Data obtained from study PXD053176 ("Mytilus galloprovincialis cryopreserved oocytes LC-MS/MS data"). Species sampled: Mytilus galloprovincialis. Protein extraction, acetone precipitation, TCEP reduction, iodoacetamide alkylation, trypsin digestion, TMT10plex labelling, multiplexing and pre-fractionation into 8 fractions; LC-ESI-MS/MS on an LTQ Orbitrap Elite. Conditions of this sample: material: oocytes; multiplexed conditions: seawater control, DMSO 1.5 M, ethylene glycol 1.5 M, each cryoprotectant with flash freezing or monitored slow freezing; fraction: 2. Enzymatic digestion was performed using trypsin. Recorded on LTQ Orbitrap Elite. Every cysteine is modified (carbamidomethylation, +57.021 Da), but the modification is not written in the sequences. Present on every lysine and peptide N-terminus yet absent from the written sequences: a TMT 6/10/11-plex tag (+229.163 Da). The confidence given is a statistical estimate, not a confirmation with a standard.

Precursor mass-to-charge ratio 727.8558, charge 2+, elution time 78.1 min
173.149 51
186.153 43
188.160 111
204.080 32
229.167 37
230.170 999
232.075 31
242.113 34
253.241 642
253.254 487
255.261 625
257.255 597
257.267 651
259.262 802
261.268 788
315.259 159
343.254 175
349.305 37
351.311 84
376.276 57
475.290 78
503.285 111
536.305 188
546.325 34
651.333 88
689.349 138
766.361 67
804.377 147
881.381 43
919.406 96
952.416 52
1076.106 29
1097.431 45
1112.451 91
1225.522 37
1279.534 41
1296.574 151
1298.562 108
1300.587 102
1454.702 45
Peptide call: LCADDDCK
ID confidence: 99%
Lower-ranked matches: nothing close
Calculated mass: 1453.6947 Da
Backbone bonds with an ion: 7 of 7
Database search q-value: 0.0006
Neutral mass: 1453.697 Da
Labelled peaks:
230.170	intact tag
315.259	a1
343.254	b1
376.276	y1
475.290	a2
503.285	b2
536.305	y2
546.325	a3
651.333	y3
689.349	b4
766.361	y4
804.377	b5
881.381	y5
919.406	b6
952.416	y6
1112.451	y7
1454.702	prec